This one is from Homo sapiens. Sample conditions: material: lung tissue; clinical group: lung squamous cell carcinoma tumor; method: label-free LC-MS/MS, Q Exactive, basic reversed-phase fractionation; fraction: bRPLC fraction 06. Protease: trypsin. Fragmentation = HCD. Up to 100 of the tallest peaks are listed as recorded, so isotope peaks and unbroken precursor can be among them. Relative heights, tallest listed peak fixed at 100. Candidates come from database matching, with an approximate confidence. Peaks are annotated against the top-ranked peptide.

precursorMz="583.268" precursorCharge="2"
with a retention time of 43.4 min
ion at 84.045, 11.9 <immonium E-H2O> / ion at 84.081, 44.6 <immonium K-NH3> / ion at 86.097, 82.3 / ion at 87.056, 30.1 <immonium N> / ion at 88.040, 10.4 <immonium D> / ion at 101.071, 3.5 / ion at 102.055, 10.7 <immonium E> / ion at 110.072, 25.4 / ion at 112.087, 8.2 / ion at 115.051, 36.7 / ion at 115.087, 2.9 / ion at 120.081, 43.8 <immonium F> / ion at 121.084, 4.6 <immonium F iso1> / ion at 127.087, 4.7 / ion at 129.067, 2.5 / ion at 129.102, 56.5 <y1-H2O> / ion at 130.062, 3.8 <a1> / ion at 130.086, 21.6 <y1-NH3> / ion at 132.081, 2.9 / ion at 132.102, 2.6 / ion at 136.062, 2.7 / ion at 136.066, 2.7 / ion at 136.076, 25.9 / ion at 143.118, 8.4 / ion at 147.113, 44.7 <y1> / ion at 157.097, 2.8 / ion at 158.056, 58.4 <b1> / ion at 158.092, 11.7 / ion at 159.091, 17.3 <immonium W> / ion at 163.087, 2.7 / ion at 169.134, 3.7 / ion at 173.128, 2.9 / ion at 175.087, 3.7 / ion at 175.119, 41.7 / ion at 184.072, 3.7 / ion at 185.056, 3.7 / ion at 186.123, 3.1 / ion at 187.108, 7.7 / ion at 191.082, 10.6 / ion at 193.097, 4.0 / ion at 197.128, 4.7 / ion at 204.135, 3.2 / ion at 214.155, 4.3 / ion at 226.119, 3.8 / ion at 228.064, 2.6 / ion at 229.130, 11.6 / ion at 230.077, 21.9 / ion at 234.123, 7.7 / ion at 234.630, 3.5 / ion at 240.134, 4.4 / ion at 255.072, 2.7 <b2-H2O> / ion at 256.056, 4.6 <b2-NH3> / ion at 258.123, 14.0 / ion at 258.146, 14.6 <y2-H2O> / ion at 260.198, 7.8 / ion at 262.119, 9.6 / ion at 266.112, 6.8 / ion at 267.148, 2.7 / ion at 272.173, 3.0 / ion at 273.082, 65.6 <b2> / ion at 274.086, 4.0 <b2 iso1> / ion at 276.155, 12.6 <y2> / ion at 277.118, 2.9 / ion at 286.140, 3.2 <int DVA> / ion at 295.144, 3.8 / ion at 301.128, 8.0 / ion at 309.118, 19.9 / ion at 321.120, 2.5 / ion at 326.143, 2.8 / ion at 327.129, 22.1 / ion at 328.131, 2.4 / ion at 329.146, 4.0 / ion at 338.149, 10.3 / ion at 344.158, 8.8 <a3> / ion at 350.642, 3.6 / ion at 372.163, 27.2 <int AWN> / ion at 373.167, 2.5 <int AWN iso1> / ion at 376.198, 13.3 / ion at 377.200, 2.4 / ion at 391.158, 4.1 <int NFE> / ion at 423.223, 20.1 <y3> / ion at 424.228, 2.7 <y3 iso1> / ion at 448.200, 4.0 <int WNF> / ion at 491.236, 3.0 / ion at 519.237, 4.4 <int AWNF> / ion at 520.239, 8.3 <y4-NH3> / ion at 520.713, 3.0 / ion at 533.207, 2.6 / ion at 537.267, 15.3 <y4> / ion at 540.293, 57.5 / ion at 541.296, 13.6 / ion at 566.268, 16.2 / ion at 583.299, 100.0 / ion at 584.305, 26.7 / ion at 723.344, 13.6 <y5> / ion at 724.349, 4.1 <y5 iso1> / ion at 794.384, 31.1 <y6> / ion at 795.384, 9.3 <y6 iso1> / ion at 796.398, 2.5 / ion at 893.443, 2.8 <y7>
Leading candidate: [Carbamyl]-NDVAWNFEK, probability 99%
Modifications: carbamylation on the N-terminus
Monoisotopic mass: 1164.5200 Da
Intensity explained: 45%
Bonds covered: 8 of 8
Protein's organism: Homo sapiens
Measured neutral mass: 1164.521 Da